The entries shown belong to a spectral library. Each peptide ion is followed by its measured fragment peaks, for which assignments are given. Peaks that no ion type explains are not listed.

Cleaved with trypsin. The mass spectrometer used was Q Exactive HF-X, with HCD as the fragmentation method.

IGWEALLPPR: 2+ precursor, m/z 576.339
102.057=3 (E immonium);143.119=3 (a2);159.094=90 (W immonium);171.115=6 (b2);175.121=18 (y1);
216.115=4 (internal-GW-28);244.111=23 (internal-GW);272.175=6 (y2);288.137=4 (internal-WE-28);316.133=12 (internal-WE);
351.217=6 (y3-18);352.202=10 (y3-17);357.195=13 (b3);369.229=100 (y3);373.154=10 (internal-GWE);
387.172=8 (internal-WEA);444.191=10 (internal-GWEA);458.245=4 (a4);482.315=46 (y4);482.772=6 (y8-17^2);
486.240=10 (b4);529.284=5 (a5);557.278=14 (b5);595.400=42 (y5);642.366=4 (a6);
666.438=65 (y6);670.366=8 (b6);777.471=6 (y7-18);795.482=45 (y7);981.561=8 (y8);
1038.586=28 (y9)
Match probability: 90%
Lower-ranked matches: IGWEAILPPR, probability 5%

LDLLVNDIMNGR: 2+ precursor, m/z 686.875
175.122=7 (y1);185.167=11 (internal-LV-28);186.125=4 (internal-VN-28);199.183=14 (internal-LL-28);201.126=16 (a2);
213.162=11 (internal-LV);214.121=5 (internal-VN);227.178=15 (internal-LL);229.121=38 (b2);230.081=2 (internal-ND);
232.143=28 (y2);314.211=8 (a3);324.194=4 (b3-18);326.248=5 (internal-LLV);342.206=100 (b3);
343.165=3 (internal-NDI);346.187=9 (y3);427.297=14 (a4);441.276=13 (internal-DLLV);455.292=16 (b4);
459.731=2 (y8^2);474.207=3 (internal-NDIM);477.229=22 (y4);526.369=3 (a5);554.362=4 (b5);
590.315=31 (y5);705.342=19 (y6);802.360=6 (y7-17);819.388=92 (y7);900.446=2 (y8-18);
901.431=5 (y8-17);918.457=94 (y8);1031.544=35 (y9);1144.631=9 (y10);1259.645=4 (y11)
Match probability: 99%

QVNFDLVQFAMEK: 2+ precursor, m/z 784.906
101.073=16 (a1);120.083=59 (F immonium);129.104=17 (y1-18);130.088=10 (y1-17);147.115=21 (y1);
200.142=100 (a2);201.126=15 (internal-DL-28);210.126=20 (b2-18);211.110=21 (b2-17);228.137=42 (b2);
229.121=6 (internal-DL);234.126=13 (internal-NF-28);258.148=13 (y2-18);262.122=12 (internal-NF);276.161=16 (y2);
324.170=15 (b3-18);325.154=56 (b3-17);342.181=13 (b3);347.176=5 (internal-QFA);376.192=6 (internal-FDL);
377.151=18 (internal-NFD);407.200=22 (y3);461.208=5 (y4-17);471.241=4 (b4-18);472.227=15 (b4-17);
478.239=28 (y4);490.234=8 (internal-NFDL);586.268=12 (b5-18);587.254=25 (b5-17);625.310=27 (y5);
699.351=7 (b6-18);700.342=12 (b6-17);717.361=5 (b6);735.361=6 (y6-18);736.344=13 (y6-17);
753.370=35 (y6);775.897=36 (p-18^2);776.399=45 (p-18^2 M+1);798.421=5 (b7-18);852.439=33 (y7);
926.482=6 (b8-18);965.525=27 (y8);1080.551=36 (y9);1144.588=4 (b10-18);1227.623=18 (y10);
1341.670=39 (y11)
Match probability: 99%